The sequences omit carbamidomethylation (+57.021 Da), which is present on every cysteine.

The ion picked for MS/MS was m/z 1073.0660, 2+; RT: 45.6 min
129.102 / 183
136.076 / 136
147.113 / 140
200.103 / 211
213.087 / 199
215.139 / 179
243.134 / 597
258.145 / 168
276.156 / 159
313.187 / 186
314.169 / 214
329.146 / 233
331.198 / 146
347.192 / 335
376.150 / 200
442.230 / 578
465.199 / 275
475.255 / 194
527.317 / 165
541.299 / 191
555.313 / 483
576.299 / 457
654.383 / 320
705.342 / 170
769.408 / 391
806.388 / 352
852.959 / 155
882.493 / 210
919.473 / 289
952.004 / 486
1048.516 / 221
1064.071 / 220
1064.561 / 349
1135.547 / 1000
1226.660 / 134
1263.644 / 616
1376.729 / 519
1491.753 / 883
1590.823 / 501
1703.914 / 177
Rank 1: LEAQLVDLKSELTETQAEK (99%)
Chemical formula: C92H157N23O35 | Calculated monoisotopic mass: 2144.1212 Da | Cleavages seen: 17 of 18 | Protein match: Golgi-associated PDZ and coiled-coil motif-containing protein (GOPC, Q9HD26) | Residues: 94-112 | Species: Homo sapiens | Order not shown by the fragments: L1-E2
Peak annotations: y1-H2O at 129.102, y1 at 147.113, int. AQ at 200.103, a2 at 215.139, b2 at 243.134, y2-H2O at 258.145, y2 at 276.156, int. AQL at 313.187, b3 at 314.169, int. EAQ at 329.146, y3 at 347.192, b4 at 442.230, y4 at 475.255, a5 at 527.317, b5 at 555.313, y5 at 576.299, b6 at 654.383, y6 at 705.342, b7 at 769.408, y7 at 806.388, b8 at 882.493, y8 at 919.473, y17^2+ at 952.004, y9 at 1048.516, p-H2O^2+ at 1064.071, p-NH3^2+ at 1064.561, y10 at 1135.547, b11 at 1226.660, y11 at 1263.644, y12 at 1376.729, y13 at 1491.753, y14 at 1590.823, y15 at 1703.914

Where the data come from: The sample was prepared from Homo sapiens. Peptides were generated by digestion with trypsin. Frag. method: HCD.